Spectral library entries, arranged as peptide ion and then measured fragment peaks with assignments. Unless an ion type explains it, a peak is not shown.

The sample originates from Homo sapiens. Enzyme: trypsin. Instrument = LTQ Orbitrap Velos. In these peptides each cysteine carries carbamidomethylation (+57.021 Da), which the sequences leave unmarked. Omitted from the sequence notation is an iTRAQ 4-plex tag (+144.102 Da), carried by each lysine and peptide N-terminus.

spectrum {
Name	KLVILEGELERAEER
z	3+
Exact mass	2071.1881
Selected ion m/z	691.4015
#Ion m/z	INTENSITY	Ion
145.108	19.2	intact tag
175.119	69.2	y1
304.162	100.0	y2
315.233	30.3	b3++
330.675	20.5	y5++
371.776	21.6	b4++
417.307	12.0	b1
428.317	11.1	b5++
451.738	23.7	y7++
492.838	13.8	b6++
504.242	12.9	y4
530.391	13.4	b2
544.770	54.1	y9++
629.462	27.0	b3
685.732	10.7	prec-NH3+++
686.063	15.0	prec-NH3+++ M+1
722.374	10.8	y12++
722.878	11.8	y12++ M+1
742.544	28.1	b4
771.911	15.2	y13++
772.423	13.8	y13++ M+1
828.452	31.6	y14++
828.953	42.8	y14++ M+1
885.023	31.5	b13++
885.531	41.0	b13++ M+1
949.545	10.1	b14++
}
Certainty: 0.99

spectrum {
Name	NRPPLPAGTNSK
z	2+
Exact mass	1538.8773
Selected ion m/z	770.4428
#Ion m/z	INTENSITY	Ion
112.086	23.5	imm R-NH3
145.108	41.6	intact tag
259.151	32.5	b1
291.215	82.6	y1
308.197	17.3	internal PPL
360.236	11.3	y2-H2O
378.247	58.8	y2
387.258	20.0	a2
398.226	43.4	b2-NH3
409.730	9.9	y7++
415.253	74.3	b2
475.264	10.6	y3-NH3
492.289	22.9	y3
563.327	9.3	y10++
593.338	15.8	y4
650.358	38.2	y5
694.447	37.3	a5
705.416	25.5	b5-NH3
721.392	12.3	y6
722.449	11.7	b5
761.933	15.2	prec-NH3++
800.437	16.7	y7-H2O
801.425	14.8	y7-NH3
818.446	100.0	y7
}
Certainty: 0.99

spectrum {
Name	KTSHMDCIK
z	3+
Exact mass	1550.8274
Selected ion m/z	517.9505
#Ion m/z	INTENSITY	Ion
104.053	11.0	imm M
110.072	45.7	imm H
145.108	13.7	intact tag
291.217	83.8	y1
362.723	37.4	b4-H2O++
371.728	61.3	b4++
404.301	33.2	y2
437.249	15.0	b5++
474.234	16.3	y6++
494.763	90.4	b6++
511.950	20.4	prec-H2O+++
547.306	9.4	y3-NH3
564.333	97.1	y3
574.779	13.1	b7++
587.380	20.3	b3-H2O
605.391	12.5	b3
679.362	100.0	y4
714.454	15.2	a4
724.440	7.9	b4-H2O
742.450	20.2	b4
776.422	10.4	prec++
810.401	51.7	y5
}
Certainty: 0.99

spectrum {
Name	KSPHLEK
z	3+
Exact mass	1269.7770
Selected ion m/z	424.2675
#Ion m/z	INTENSITY	Ion
110.072	21.8	imm H
145.109	9.8	intact tag
207.125	8.7	internal PH-CO
209.158	4.0	b1++
235.120	7.9	internal PH
252.674	11.1	b2++
291.217	42.2	y1
335.707	7.0	y4++
369.731	52.7	b4++
384.233	5.4	y5++
402.249	26.6	y2-H2O
418.265	10.1	prec-H2O+++
420.261	55.8	y2
486.331	5.3	b2-H2O
490.795	10.0	b6++
504.343	7.6	b2
533.345	100.0	y3
670.405	18.3	y4
710.462	4.4	a4
738.455	10.3	b4
767.458	6.9	y5
}
Certainty: 0.99

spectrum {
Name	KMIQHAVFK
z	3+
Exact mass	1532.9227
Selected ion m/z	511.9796
#Ion m/z	INTENSITY	Ion
110.071	85.6	imm H
145.107	14.5	intact tag
209.103	14.2	internal HA
274.676	13.5	b2++
291.215	72.0	y1
331.219	24.0	b3++
373.226	20.2	y5++
395.248	62.7	b4++
438.283	100.0	y2
455.267	9.7	b5-NH3++
463.777	63.9	b5++
499.296	32.6	b6++
506.306	10.0	prec-NH3+++
537.351	85.0	y3
548.345	17.4	b2
608.388	77.4	y4
633.437	10.5	a3
661.430	25.5	b3
745.445	21.4	y5
789.489	61.9	b4
}
Certainty: 0.99